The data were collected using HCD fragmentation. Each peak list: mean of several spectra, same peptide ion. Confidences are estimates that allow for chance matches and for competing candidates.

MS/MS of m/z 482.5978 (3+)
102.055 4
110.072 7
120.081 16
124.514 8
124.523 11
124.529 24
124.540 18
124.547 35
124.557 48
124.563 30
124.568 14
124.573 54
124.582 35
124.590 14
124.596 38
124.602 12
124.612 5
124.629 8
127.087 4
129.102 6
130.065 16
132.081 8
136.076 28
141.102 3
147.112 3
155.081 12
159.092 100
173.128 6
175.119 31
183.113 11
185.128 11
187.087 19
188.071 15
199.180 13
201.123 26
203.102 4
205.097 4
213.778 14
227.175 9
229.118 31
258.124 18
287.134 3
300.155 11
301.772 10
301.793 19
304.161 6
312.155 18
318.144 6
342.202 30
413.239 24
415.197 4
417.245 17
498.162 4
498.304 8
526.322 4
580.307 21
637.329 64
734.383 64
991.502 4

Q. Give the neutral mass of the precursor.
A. It is 1444.772 Da, since (m/z − 1.00728) × 3 gives that value.

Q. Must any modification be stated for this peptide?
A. None to report.

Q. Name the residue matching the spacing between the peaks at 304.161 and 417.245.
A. Peak-to-peak difference 113.084; matches leucine or isoleucine (L/I), residue mass 113.084.

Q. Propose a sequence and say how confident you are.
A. LDIIAWPGYIER
Conf.: very high, 99%

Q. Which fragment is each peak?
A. 102.055 is immonium E, 136.076 is immonium Y, 159.092 is immonium W, 175.119 is y1, 201.123 is a2, 229.118 is b2, 287.134 is y2-NH3, 304.161 is y2, 318.144 is internal PGY, 342.202 is b3, 413.239 is internal DIIA, 417.245 is y3, 526.322 is b5, 580.307 is y4, 637.329 is y5, 734.383 is y6, 991.502 is y8

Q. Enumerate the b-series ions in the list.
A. b2, b3 and b5.

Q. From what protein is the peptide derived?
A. Bifunctional polyhydroxybutyrate synthase / ABC transporter periplasmic binding protein (ydcS, P76108), residues 36 to 47.

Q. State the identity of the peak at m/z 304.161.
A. You are looking at y2 at m/z 304.161, which corresponds to the last 2 residues (ER), charge 1+.

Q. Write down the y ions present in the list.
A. y1, y2, y3, y4, y5, y6 and y8.